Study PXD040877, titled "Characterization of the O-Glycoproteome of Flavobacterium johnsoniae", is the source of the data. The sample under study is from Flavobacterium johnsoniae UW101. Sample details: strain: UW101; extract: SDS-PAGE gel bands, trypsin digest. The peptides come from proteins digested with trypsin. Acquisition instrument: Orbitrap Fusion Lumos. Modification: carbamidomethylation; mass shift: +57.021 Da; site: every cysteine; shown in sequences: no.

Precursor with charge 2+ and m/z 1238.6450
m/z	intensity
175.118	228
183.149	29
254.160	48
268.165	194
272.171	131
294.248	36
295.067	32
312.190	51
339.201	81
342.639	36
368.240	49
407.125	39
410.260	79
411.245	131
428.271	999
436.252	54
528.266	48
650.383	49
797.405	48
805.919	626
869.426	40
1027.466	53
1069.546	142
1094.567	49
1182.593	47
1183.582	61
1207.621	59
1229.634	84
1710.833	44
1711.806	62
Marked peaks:
m/z 175.118: y1
m/z 428.271: y3
m/z 805.919: y16++
m/z 1069.546: y21++
m/z 268.165: b3
m/z 339.201: b4
m/z 436.252: b5
m/z 650.383: b7
m/z 1207.621: b13
m/z 410.260: y3-H2O
m/z 411.245: y3-NH3
m/z 1094.567: y10-NH3
m/z 797.405: y16-NH3++
m/z 1229.634: parent-H2O++
m/z 254.160: int PR
m/z 312.190: int PLT
m/z 528.266: int PLTTD
First choice: (+26.02)-AGIAPLTTDGVNASAGGVQINDPRR (prob. 40%)